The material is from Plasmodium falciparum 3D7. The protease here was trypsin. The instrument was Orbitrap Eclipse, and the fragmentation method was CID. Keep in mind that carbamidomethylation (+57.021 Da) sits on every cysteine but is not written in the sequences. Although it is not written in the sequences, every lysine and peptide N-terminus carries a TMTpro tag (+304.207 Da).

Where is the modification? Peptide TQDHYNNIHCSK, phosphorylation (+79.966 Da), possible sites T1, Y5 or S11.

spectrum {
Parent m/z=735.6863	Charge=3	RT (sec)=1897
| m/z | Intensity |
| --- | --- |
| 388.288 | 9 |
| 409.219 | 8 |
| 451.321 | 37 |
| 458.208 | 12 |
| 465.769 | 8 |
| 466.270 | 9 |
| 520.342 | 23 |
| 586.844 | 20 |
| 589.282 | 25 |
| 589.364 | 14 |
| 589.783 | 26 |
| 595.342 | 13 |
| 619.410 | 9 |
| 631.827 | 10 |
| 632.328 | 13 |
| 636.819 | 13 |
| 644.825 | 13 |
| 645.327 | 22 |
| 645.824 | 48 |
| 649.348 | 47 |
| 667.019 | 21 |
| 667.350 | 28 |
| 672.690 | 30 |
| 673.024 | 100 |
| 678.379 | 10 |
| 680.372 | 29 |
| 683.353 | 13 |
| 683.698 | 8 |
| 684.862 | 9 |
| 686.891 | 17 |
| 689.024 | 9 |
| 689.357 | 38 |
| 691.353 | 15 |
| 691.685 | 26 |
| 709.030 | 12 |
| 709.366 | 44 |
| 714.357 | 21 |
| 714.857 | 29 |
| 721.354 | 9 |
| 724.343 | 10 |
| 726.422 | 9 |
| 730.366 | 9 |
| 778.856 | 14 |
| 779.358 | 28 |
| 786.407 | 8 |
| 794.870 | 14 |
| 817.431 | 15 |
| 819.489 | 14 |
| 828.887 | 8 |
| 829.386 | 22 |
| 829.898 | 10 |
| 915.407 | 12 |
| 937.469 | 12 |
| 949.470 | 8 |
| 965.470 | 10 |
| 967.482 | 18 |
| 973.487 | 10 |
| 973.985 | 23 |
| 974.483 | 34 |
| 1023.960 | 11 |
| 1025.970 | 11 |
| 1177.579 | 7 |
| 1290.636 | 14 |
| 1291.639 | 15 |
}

Modified at S11: TQDHYNNIHCS(ph)K. The modification must be on S11, not on Y5, to fit b7^2 at 589.282, b8^2 at 645.824 and b9^2 at 714.357. Ion(s) b7^2 at 589.282, b8^2 at 645.824 and b3 at 649.348: match for S11, no match for T1.

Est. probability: 99%
Fragment assignments: 409.219 y4-98^2, 451.321 y1, 458.208 y4^2, 520.342 y2-98, 589.282 b7^2, 589.783 b7^2 iso1, 632.328 b3-17, 636.819 b8-18^2, 645.824 b8^2, 649.348 b3, 680.372 y3-98, 714.357 b9^2, 714.857 b9^2 iso1, 778.856 y9^2, 786.407 b4, 817.431 y4-98, 828.887 b11-98^2, 915.407 y4, 949.470 b5, 1290.636 b8, 1291.639 b8 iso1